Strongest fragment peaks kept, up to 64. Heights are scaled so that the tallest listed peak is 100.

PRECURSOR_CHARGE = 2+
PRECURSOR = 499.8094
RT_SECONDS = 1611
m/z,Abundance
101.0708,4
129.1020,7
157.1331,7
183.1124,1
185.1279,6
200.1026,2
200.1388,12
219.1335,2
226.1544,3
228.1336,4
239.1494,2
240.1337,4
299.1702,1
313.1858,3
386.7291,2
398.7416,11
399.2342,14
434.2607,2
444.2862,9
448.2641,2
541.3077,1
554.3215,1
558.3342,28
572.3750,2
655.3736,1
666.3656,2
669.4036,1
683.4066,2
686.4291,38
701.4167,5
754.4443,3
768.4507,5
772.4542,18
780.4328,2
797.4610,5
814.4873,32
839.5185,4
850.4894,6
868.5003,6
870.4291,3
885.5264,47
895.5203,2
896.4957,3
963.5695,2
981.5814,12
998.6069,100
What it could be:
1. LAQKNGRVL (prob. 99%)
Calculated mass: 997.6033 Da
Mass error: +1.0 ppm
Share of listed intensity explained: 71%
Cleavages seen: 6 of 8
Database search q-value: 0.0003
From protein: Dual specificity protein phosphatase 3 (DUSP3, P51452)
Neutral mass: 997.604 Da
Marked peaks: 558.3342 -> y5 | 686.4291 -> y6 | 814.4873 -> y7 | 885.5264 -> y8 | 185.1279 -> b2 | 313.1858 -> b3 | 768.4507 -> b7 | 434.2607 -> b8(2+) | 541.3077 -> y5-NH3 | 669.4036 -> y6-NH3 | 797.4610 -> y7-NH3 | 399.2342 -> y7-NH3(2+) | 868.5003 -> y8-NH3 | 850.4894 -> b8-NH3 | 157.1331 -> a2 | 998.6069 -> p | 200.1026 -> internal AQ | 101.0708 -> Q immonium
Further peaks fit a co-eluting peptide: NLAEKPKTV, 2+, precursor 500.30. Ions: 219.1335 -> y2 | 228.1336 -> b2 | 299.1702 -> b3 | 572.3750 -> y5 | 701.4167 -> y6 | 772.4542 -> y7

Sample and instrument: Recorded for this sample: organism: Homo sapiens infected with Mycobacterium bovis BCG; strain: THP-1; material: macrophage-like cells (PMA-differentiated); treatment: infection with BCG-GFP; extract: HLA class I-bound peptides (W6/32 immunoprecipitation); fraction: pooled odd HPLC fractions. Peptides analyzed as is, no protease digest. The measurements were made on Orbitrap Fusion Lumos.